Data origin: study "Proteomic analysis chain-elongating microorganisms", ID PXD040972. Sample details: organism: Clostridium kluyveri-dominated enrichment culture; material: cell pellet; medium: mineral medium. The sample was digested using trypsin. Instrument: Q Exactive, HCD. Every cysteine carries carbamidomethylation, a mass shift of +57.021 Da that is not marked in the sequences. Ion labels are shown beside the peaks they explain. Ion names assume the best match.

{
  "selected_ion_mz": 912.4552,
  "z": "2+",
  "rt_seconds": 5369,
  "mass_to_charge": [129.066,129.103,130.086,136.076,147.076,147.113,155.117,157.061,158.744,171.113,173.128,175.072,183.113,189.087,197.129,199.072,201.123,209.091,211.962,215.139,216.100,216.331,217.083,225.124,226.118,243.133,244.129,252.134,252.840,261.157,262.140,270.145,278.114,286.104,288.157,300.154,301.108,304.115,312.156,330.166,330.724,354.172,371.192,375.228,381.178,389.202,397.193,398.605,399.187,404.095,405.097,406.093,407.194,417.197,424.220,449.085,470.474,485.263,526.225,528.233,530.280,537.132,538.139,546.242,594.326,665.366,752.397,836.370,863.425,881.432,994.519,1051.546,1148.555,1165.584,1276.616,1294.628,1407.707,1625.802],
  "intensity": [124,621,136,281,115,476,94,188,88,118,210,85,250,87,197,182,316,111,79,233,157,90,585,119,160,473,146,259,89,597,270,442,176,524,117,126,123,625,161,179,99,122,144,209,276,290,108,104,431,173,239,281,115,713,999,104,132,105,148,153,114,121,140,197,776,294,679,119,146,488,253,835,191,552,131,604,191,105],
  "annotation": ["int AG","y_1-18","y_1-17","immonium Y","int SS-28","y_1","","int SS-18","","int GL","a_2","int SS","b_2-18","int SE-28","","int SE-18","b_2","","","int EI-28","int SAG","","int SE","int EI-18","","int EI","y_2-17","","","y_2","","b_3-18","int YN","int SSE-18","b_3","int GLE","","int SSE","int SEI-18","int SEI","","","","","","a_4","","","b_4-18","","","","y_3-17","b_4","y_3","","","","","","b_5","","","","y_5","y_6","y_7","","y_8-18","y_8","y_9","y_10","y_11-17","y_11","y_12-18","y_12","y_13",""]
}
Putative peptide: ISSEIENGLESAGIYNK
Reliability: very high, 99%
Competing matches: none found
PTMs: none | Molecular formula: C78H126N20O30 | Error: +0.5 ppm | Measured neutral mass: 1822.896 Da | Order not fixed by the main ion series: I1-S2, G13-I14